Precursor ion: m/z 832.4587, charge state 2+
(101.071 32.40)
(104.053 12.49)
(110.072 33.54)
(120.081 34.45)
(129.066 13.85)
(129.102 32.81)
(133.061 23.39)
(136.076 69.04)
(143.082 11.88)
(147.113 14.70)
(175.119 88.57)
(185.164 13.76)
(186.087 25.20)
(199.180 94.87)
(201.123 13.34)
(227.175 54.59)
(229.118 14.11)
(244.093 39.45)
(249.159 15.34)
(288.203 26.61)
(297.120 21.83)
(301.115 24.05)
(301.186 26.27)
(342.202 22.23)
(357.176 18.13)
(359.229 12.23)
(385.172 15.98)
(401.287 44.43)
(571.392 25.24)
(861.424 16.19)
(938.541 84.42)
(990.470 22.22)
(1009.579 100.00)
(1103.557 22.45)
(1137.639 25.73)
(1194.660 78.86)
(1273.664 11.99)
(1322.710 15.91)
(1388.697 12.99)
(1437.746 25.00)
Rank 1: LLDQGQAGD[Dehydrated]NVGILLR (very likely)
PTMs: dehydration on D9
Calculated mass: 1662.9053 Da
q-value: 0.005
Protein's organism: Bordetella bronchiseptica
Neutral mass: 1662.903 Da
What each peak is:
y1	175.119
y2	288.203
y3	401.287
y5	571.392
y9	938.541
y10	1009.579
y11	1137.639
y12	1194.660
y13	1322.710
y14	1437.746
b2	227.175
b3	342.202
a2	199.180
int. AG	129.066
int. QG	186.087
int. LD-CO	201.123
int. LD	229.118
int. DQ	244.093
int. DQG	301.115
int. LDQ	357.176
imm. Q	101.071

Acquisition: Source species: Bordetella bronchiseptica. The study examines how Bordetella species cope with copper excess. Bacteria grown in Stainer-Scholte medium with or without 2 mM CuSO4 were analysed by shotgun proteomics of soluble and insoluble fractions to find copper-induced proteins. Conditions of this sample: material: cells; medium: Stainer-Scholte medium. Proteolytic enzyme: trypsin. MS/MS acquired on Q Exactive.